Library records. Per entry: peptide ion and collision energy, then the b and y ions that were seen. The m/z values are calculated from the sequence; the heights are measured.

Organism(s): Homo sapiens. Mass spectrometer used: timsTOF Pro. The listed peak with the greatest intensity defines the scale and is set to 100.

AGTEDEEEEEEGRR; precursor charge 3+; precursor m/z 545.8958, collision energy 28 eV
mz=754.311, rel_int=100, assignment=y12++; mz=703.787, rel_int=51, assignment=y11++; mz=581.752, rel_int=30, assignment=y9++;
mz=646.327, rel_int=29, assignment=y5; mz=782.822, rel_int=27, assignment=y13++; mz=639.266, rel_int=24, assignment=y10++

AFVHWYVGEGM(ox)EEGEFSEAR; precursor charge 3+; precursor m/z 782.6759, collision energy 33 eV
mz=795.363, rel_int=100, assignment=y7; mz=545.261, rel_int=71, assignment=b9++; mz=924.406, rel_int=70, assignment=y8;
mz=647.290, rel_int=62, assignment=b11++; mz=629.256, rel_int=56, assignment=y11++; mz=1146.537, rel_int=56, assignment=b10;
mz=462.231, rel_int=55, assignment=y4; mz=609.299, rel_int=52, assignment=y5; mz=903.451, rel_int=52, assignment=b7;
mz=960.473, rel_int=52, assignment=b8; mz=600.745, rel_int=48, assignment=y10++; mz=722.288, rel_int=47, assignment=y13++;
mz=573.772, rel_int=46, assignment=b10++; mz=246.156, rel_int=45, assignment=y2; mz=1053.448, rel_int=38, assignment=y9;
mz=776.332, rel_int=35, assignment=b13++; mz=738.342, rel_int=35, assignment=y6; mz=804.383, rel_int=34, assignment=b6;
mz=869.364, rel_int=33, assignment=b15++; mz=455.240, rel_int=31, assignment=b4; mz=1293.572, rel_int=30, assignment=b11;
mz=527.228, rel_int=30, assignment=y9++; mz=853.354, rel_int=26, assignment=y15++; mz=1089.515, rel_int=23, assignment=b9;
mz=641.319, rel_int=13, assignment=b5; mz=1257.505, rel_int=4, assignment=y11

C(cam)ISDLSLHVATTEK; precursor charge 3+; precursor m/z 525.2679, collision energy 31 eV
mz=549.288, rel_int=100, assignment=y5; mz=650.841, rel_int=92, assignment=y12++; mz=648.356, rel_int=65, assignment=y6;
mz=393.211, rel_int=60, assignment=y7++; mz=549.811, rel_int=54, assignment=y10++; mz=789.381, rel_int=51, assignment=b7;
mz=478.251, rel_int=48, assignment=y4; mz=898.499, rel_int=46, assignment=y8; mz=607.325, rel_int=44, assignment=y11++;
mz=785.415, rel_int=44, assignment=y7; mz=513.258, rel_int=41, assignment=b9++; mz=276.155, rel_int=41, assignment=y2;
mz=377.203, rel_int=34, assignment=y3; mz=493.269, rel_int=32, assignment=y9++; mz=985.531, rel_int=29, assignment=y9;
mz=1098.615, rel_int=29, assignment=y10; mz=676.297, rel_int=26, assignment=b6; mz=926.440, rel_int=21, assignment=b8